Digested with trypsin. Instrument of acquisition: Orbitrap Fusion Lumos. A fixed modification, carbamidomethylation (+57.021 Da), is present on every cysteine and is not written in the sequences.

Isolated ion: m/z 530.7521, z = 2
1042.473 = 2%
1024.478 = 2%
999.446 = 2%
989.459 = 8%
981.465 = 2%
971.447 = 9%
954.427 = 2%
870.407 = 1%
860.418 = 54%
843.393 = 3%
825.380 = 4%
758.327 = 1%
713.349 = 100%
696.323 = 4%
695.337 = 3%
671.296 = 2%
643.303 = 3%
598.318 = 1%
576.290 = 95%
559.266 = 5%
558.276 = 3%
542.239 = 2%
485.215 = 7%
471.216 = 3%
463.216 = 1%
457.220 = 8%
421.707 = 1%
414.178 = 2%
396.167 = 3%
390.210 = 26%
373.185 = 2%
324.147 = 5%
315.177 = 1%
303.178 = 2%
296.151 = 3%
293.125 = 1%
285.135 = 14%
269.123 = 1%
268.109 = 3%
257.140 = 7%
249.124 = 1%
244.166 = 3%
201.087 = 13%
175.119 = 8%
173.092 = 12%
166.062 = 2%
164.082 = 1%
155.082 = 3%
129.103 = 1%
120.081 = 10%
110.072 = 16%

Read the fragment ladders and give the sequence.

In neutral form, the 2+ precursor at m/z 530.7521 has a mass of 1059.490 Da.

From the C-terminus, the y series, with water plus one proton (19.018) as its origin:
y1 175.119: +156.101 = R
y2 303.178: +128.059 = Q
y3 390.210: +87.032 = S
y4 576.290: +186.080 = W
y5 713.349: +137.059 = H
y6 860.418: +147.069 = F
y7 989.459: +129.041 = E
From the end of the y ladder to the whole peptide (MH+): 71.04 = A

b ions read from the N-terminal end; the starting point is a proton (1.007):
b2 201.087: +200.080 = a gap that could be A + E
b4 485.215: +284.128 = a gap that could be F + H
b5 671.296: +186.081 = W
b6 758.327: +87.031 = S
From the final b ion to the whole peptide (MH+ minus water): 284.16 = a gap that could be Q + R

The matched sequence, AEFHWSQR, has a theoretical mass of 1059.489 Da.

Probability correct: 0.99
Annotated peaks: y1 175.119, y2 303.178, y3 390.210, y4 576.290, y5 713.349, y6 860.418, y7 989.459, b2 201.087, b4 485.215, b5 671.296, b6 758.327, y3-NH3 373.185, y4-H2O 558.276, y4-NH3 559.266, y5-H2O 695.337, y5-NH3 696.323, y6-NH3 843.393, y6-H2O(2+) 421.707, y7-H2O 971.447, a2 173.092, a4 457.220, a5 643.303, int(FH-CO) 257.140, int(FH) 285.135, int(HW-CO) 296.151, int(HW) 324.147, int(EFH-H2O) 396.167, int(EFH) 414.178, int(FHW) 471.216, H immonium 110.072, F immonium 120.081